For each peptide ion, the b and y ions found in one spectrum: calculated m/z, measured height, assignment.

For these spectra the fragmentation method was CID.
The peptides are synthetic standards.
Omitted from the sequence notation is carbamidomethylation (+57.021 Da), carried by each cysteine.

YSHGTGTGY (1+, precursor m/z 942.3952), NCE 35
(340.150 40) "y3" / (388.162 100) "b3"
(445.183 70) "b4" / (498.219 50) "y5"
(546.231 150) "b5" / (555.241 130) "y6"
(603.252 140) "b6" / (692.300 999) "y7"
(704.300 280) "b7" / (761.321 260) "b8"
(779.332 120) "y8"

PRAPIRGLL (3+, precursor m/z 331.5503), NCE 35
(132.102 60) "y1" / (254.161 60) "b2"
(346.222 30) "b6^2" / (374.732 30) "b7^2"
(431.275 999) "b8^2" / (458.309 40) "y4"

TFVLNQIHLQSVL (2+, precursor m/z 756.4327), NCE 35
(231.170 28) "y2" / (249.123 127) "b2"
(318.202 70) "y3" / (348.192 183) "b3"
(348.706 14) "y6^2" / (446.261 42) "y4"
(461.276 98) "b4" / (526.298 28) "y9^2"
(533.806 28) "b9^2" / (559.345 70) "y5"
(575.319 113) "b5" / (582.840 42) "y10^2"
(597.835 464) "b10^2" / (632.375 929) "y11^2"
(641.351 535) "b11^2" / (690.885 999) "b12^2"
(696.404 366) "y6" / (703.377 380) "b6"
(705.909 42) "y12^2" / (809.488 211) "y7"
(816.461 155) "b7" / (937.547 127) "y8"
(953.520 141) "b8" / (1051.589 352) "y9"
(1066.604 155) "b9" / (1164.674 183) "y10"
(1194.663 535) "b10" / (1263.742 155) "y11"
(1281.695 155) "b11"

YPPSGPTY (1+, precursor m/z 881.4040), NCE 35
(261.123 10) "b2" / (358.176 20) "b3"
(380.182 70) "y3" / (437.203 90) "y4"
(445.208 70) "b4" / (502.230 120) "b5"
(524.235 20) "y5" / (599.282 20) "b6"
(621.288 889) "y6" / (700.330 290) "b7"
(718.341 999) "y7"

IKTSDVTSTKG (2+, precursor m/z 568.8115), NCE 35
(242.186 170) "b2" / (305.182 20) "y3"
(343.234 40) "b3" / (392.214 50) "y4"
(430.266 30) "b4" / (448.222 20) "y9^2"
(467.248 20) "b9^2" / (493.262 110) "y5"
(512.269 280) "y10^2" / (531.295 170) "b10^2"
(545.293 150) "b5" / (592.330 160) "y6"
(644.361 80) "b6" / (707.357 60) "y7"
(745.409 110) "b7" / (794.389 200) "y8"
(832.441 30) "b8" / (895.437 999) "y9"
(933.489 120) "b9" / (1023.532 20) "y10"

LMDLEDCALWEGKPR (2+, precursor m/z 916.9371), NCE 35
(272.172 120) "y2" / (360.159 120) "b3"
(400.267 60) "y3" / (443.251 30) "y7^2"
(457.288 460) "y4" / (473.243 70) "b4"
(478.769 10) "y8^2" / (558.785 90) "y9^2"
(586.331 549) "y5" / (602.285 60) "b5"
(616.298 120) "y10^2" / (680.819 110) "y11^2"
(717.312 140) "b6" / (737.361 589) "y12^2"
(772.410 999) "y6" / (781.355 10) "b13^2"
(794.875 639) "y13^2" / (829.881 20) "b14^2"
(860.395 120) "y14^2" / (877.343 60) "b7"
(885.494 500) "y7" / (948.380 140) "b8"
(956.531 320) "y8" / (1061.464 170) "b9"
(1116.562 799) "y9" / (1231.589 659) "y10"
(1247.543 150) "b10" / (1360.631 330) "y11"
(1376.586 150) "b11" / (1433.608 30) "b12"
(1473.715 50) "y12" / (1561.703 70) "b13"
(1588.742 110) "y13" / (1658.755 20) "b14"